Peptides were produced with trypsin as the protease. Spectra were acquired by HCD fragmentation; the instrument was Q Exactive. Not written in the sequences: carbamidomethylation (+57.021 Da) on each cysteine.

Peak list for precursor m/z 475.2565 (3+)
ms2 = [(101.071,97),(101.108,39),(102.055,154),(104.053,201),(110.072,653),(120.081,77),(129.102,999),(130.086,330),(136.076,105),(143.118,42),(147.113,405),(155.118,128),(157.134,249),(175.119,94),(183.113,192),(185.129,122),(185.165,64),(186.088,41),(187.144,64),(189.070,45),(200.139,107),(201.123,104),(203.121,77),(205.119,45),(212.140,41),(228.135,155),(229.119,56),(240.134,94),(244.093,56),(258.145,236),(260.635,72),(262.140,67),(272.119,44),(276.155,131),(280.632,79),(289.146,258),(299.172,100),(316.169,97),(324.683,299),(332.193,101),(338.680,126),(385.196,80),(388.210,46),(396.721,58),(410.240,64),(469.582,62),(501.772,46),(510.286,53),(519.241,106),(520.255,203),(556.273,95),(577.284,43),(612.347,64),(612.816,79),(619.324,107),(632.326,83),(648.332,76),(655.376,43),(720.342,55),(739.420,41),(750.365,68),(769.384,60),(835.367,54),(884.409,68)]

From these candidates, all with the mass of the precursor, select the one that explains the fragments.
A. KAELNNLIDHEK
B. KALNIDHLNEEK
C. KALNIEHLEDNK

B: KALNIDHLNEEK. b and y ion matches: 5 for A, 14 for B and 6 for C.

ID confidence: very strong, 99%
Fragment matches: 101.108 = a1, 102.055 = imm(E), 110.072 = imm(H), 129.102 = y1-H2O, 130.086 = y1-NH3, 147.113 = y1, 183.113 = b2-NH3, 200.139 = b2, 258.145 = y2-H2O, 276.155 = y2, 299.172 = int(ALN), 385.196 = y6++, 388.210 = b7-NH3++, 396.721 = b7++, 410.240 = b4-NH3, 469.582 = precursor-NH3+++, 501.772 = b9-NH3++, 510.286 = b9++, 519.241 = y4, 556.273 = y9++, 612.816 = y10++, 632.326 = y5, 648.332 = y11++, 655.376 = b6, 769.384 = y6, 884.409 = y7